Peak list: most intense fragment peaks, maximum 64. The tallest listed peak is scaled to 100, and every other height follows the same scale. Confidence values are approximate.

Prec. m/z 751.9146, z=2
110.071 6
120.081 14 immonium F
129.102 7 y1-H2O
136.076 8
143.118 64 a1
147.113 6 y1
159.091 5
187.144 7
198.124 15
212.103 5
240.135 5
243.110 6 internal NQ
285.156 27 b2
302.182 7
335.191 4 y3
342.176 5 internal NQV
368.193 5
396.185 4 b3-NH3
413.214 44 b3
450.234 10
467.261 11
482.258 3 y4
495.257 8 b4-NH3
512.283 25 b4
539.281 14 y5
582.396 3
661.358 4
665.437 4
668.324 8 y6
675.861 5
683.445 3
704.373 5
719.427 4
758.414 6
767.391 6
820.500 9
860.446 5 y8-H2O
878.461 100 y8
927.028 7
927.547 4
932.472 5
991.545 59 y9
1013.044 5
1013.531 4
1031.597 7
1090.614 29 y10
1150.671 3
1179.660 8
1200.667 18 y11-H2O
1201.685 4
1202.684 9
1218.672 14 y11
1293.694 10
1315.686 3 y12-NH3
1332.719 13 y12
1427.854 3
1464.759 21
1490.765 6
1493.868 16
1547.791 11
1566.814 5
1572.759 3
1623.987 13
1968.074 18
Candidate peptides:
1. (cam)-INQVLPLEGFSTK | 0.75
2. none of these | 0.25

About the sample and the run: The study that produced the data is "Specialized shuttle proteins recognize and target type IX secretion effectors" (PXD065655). Species of origin: Flavobacterium johnsoniae. Sample details: strain: CJ1827 (streptomycin-resistant derivative of ATCC 17061); material: cell lysate; medium: Casitone Yeast Extract (CYE); extract: anti-GFP co-immunoprecipitation after DSSO cross-linking. Cleavage enzyme: trypsin. Measured on Q Exactive Plus. Processing: isotope clusters collapsed and converted to charge 1; other peaks left as measured.